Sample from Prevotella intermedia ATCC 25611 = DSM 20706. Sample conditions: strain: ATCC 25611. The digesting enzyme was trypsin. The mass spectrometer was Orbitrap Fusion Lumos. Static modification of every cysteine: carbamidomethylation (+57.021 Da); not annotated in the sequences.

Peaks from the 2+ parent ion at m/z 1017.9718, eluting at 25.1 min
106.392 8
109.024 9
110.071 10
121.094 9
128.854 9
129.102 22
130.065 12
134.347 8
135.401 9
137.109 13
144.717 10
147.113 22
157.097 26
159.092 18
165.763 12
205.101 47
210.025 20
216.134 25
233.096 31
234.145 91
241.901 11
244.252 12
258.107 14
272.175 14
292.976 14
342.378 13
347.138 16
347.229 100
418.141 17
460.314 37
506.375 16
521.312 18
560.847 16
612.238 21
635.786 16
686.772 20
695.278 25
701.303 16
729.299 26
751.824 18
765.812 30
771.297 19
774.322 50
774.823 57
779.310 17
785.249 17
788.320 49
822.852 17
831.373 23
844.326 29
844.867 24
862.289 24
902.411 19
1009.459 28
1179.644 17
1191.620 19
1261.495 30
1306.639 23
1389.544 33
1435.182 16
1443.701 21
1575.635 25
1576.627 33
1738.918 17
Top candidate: TMNSSAHDKCEQWIISK
Est. probability: 99%
Other possibilities: none in contention
Formula: C85H135N25O29S2 | Backbone bonds with an ion: 11 of 16 | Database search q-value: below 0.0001 | Measured neutral mass: 2033.929 Da | Order taken from the database: T1-M2, S4-A6, K9-E11
Fragment ions:
106.392 8 none
109.024 9 none
110.071 10 imm(H)
121.094 9 none
128.854 9 none
129.102 22 y1-H2O
130.065 12 none
134.347 8 none
135.401 9 none
137.109 13 none
144.717 10 none
147.113 22 y1
157.097 26 none
159.092 18 imm(W)
165.763 12 none
205.101 47 a2
210.025 20 none
216.134 25 y2-H2O
233.096 31 b2
234.145 91 y2
241.901 11 none
244.252 12 none
258.107 14 internal EQ
272.175 14 none
292.976 14 none
342.378 13 none
347.138 16 b3
347.229 100 y3
418.141 17 internal CEQ
460.314 37 y4
506.375 16 none
521.312 18 none
560.847 16 none
612.238 21 none
635.786 16 none
686.772 20 b12-NH3 2+
695.278 25 b12 2+
701.303 16 a7
729.299 26 b7
751.824 18 none
765.812 30 none
771.297 19 none
774.322 50 none
774.823 57 none
779.310 17 b13-H2O 2+
785.249 17 none
788.320 49 b13 2+
822.852 17 none
831.373 23 none
844.326 29 b8
844.867 24 b14 2+
862.289 24 none
902.411 19 none
1009.459 28 precursor-NH3 2+
1179.644 17 none
1191.620 19 y9
1261.495 30 b11
1306.639 23 y10
1389.544 33 b12
1435.182 16 none
1443.701 21 y11
1575.635 25 b13
1576.627 33 b13 13C
1738.918 17 none